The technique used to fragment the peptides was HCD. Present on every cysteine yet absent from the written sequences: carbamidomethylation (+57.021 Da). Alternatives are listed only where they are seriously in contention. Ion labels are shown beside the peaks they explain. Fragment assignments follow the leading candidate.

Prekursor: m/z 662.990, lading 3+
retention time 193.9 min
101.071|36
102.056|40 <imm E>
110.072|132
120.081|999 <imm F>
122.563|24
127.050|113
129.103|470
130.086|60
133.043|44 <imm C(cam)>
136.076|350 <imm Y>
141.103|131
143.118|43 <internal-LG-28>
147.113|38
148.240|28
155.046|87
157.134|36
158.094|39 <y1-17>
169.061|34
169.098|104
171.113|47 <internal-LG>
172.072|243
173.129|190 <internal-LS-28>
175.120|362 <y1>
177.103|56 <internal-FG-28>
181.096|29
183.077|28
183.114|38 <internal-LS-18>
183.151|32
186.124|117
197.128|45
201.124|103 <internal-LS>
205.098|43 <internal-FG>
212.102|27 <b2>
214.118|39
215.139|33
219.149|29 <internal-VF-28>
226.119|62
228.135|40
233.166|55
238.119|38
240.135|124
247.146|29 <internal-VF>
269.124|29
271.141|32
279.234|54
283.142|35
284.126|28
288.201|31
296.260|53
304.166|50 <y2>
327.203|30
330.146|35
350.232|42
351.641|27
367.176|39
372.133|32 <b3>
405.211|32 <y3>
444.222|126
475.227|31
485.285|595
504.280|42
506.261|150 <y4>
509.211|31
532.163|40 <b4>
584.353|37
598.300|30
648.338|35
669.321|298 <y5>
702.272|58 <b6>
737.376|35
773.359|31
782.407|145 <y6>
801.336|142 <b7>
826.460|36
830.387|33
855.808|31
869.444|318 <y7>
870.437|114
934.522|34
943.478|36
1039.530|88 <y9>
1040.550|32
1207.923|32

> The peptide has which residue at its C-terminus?
The residue is arginine (R).

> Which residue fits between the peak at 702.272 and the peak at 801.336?
The separation is 99.064, consistent with valine (V) at residue mass 99.068.

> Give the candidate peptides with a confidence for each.
PNCCLGVFGLSLYTTER
Assignment confidence: 0.90